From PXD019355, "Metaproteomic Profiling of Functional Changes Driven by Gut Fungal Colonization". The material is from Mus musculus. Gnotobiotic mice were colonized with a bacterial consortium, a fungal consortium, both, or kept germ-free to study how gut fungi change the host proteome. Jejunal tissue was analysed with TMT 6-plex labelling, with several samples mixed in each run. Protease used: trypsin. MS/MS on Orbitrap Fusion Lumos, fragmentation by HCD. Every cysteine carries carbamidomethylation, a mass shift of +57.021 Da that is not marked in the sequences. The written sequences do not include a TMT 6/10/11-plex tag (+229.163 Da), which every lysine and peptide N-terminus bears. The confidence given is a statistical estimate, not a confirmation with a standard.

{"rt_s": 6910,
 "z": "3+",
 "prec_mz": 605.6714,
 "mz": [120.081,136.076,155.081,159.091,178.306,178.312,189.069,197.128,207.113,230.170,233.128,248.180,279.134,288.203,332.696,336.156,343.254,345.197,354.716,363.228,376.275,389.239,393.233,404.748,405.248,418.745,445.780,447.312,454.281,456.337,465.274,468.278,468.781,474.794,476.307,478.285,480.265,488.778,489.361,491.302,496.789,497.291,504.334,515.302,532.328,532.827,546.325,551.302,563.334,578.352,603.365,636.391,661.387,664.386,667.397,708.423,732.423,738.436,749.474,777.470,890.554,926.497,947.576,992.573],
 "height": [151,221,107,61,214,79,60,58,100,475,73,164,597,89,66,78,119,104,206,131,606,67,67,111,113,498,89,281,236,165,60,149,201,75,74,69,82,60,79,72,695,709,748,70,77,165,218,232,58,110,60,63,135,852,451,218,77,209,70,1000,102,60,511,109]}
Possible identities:
1. LLHDQVGVIQFGPY (high, 99%)
Molecular formula: C83[13C]4H132N19[15N]O22 | Calculated monoisotopic mass: 1813.9930 Da | Precursor mass error: -0.3 ppm | Bond coverage: 9 of 13 | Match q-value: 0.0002 | Residues whose order the peaks leave open: H3-D4, I9-F11, P13-Y14
Fragment assignments: {"120.081": "imm(F)", "136.076": "imm(Y)", "230.170": "intact tag", "279.134": "y2", "336.156": "y3", "343.254": "b1", "354.716": "b4++", "418.745": "b5++", "456.337": "b2", "468.278": "b6++", "496.789": "b7++", "497.291": "b7++ iso1", "546.325": "b8++", "708.423": "b4", "992.573": "b7"}